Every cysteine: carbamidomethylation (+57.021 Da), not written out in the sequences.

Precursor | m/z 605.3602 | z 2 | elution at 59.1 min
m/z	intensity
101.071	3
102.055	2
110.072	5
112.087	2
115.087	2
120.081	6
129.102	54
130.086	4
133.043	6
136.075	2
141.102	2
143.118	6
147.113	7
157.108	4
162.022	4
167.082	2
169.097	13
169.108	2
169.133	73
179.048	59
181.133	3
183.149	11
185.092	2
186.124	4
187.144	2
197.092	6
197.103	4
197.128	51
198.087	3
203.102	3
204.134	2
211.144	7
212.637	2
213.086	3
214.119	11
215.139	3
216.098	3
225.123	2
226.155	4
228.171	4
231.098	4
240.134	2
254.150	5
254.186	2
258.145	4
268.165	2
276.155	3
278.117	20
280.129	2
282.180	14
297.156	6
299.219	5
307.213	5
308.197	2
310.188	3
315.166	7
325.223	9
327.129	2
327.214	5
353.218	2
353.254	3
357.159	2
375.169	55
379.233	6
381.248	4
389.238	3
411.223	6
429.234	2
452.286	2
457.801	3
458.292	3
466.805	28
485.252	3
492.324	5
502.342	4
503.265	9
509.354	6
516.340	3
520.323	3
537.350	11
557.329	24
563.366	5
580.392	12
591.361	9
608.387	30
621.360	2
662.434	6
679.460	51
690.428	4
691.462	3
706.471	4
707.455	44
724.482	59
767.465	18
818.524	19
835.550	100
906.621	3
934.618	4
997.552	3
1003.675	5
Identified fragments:
179.05 → y1 +C
278.12 → y2 +V
375.17 → y3 +P
503.27 → y4 +K
327.21 → b3 +RGL
537.35 → b5 +PL
608.39 → b6 +A
707.46 → b7 +V
835.55 → b8 +K
466.81 → b9^2 +P
516.34 → b10^2 +V
357.16 → y3-H2O
485.25 → y4-H2O
197.10 → b2-NH3
310.19 → b3-NH3
520.32 → b5-NH3
591.36 → b6-NH3
690.43 → b7-NH3
818.52 → b8-NH3
457.80 → b9-H2O^2
458.29 → b9-NH3^2
299.22 → a3
509.35 → a5
580.39 → a6
679.46 → a7
268.17 → internal GLP
282.18 → internal PLA
325.22 → internal VKP
381.25 → internal GLPL
112.09 → imm(R-NH3)
133.04 → imm(C(cam))
Proposed sequence: RGLPLAVKPVC (0.99)
Mass error: -0.4 ppm | Taxon: Mus musculus | Stretches of unproven order: R1-L3, P4-L5
Likely co-fragmented peptide: VNTEPLPAIEK/2 at m/z 605.84, with y1 147.11, b2 214.12, y2 276.16, b3 315.17, y3 389.24, y5 557.33, y7 767.47, y9 997.55

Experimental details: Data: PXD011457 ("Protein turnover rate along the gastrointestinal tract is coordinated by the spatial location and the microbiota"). Species: Mus musculus. Epithelial cells were lysed in boiling SDS buffer, digested with LysC by FASP and fractionated by SAX into pH fractions. Mucus samples were prepared by FASP with guanidinium chloride. Analysis was by nanoLC-MS/MS on a Q Exactive. For these spectra the fragmentation method was HCD.